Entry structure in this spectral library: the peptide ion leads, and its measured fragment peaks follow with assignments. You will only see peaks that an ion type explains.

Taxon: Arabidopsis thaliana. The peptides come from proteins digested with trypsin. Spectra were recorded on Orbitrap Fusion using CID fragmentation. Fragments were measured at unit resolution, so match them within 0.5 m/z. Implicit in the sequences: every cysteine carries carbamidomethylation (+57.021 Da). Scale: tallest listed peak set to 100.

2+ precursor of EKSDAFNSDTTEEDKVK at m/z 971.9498
442.3 18 "b4-H2O"
843.4 75 "y15++"
848.4 19 "y7"
899.0 48 "b16++"
907.9 46 "y16++"
949.7 34 "y8"
962.9 100 "parent-H2O++"
1064.5 17 "y9"
1151.7 18 "y10"
1265.4 53 "y11"
1483.8 63 "y13"
1551.7 17 "b14-H2O"
1552.7 35 "b14-NH3"
1569.7 24 "b14"
1598.7 21 "y14"
1685.9 17 "y15"
Assignment confidence: 0.99

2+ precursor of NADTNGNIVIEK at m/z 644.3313
186.0 5 "b2"
276.2 6 "y2"
402.1 6 "b4"
516.3 7 "b5"
587.7 15 "y11++"
635.3 100 "parent-H2O++"
772.4 11 "y7"
886.5 11 "y8"
887.5 5 "y8 13C"
899.4 10 "b9"
987.5 19 "y9"
1102.6 23 "y10"
1103.7 9 "y10 13C"
Assignment confidence: 0.99

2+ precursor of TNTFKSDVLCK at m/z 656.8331
216.0 15 "b2"
307.2 14 "y2"
519.3 19 "y4"
549.4 24 "y9++"
647.8 100 "parent-H2O++"
721.3 49 "y6"
794.3 26 "b7"
996.5 20 "y8"
1006.5 13 "b9"
1097.6 12 "y9"
Assignment confidence: 0.99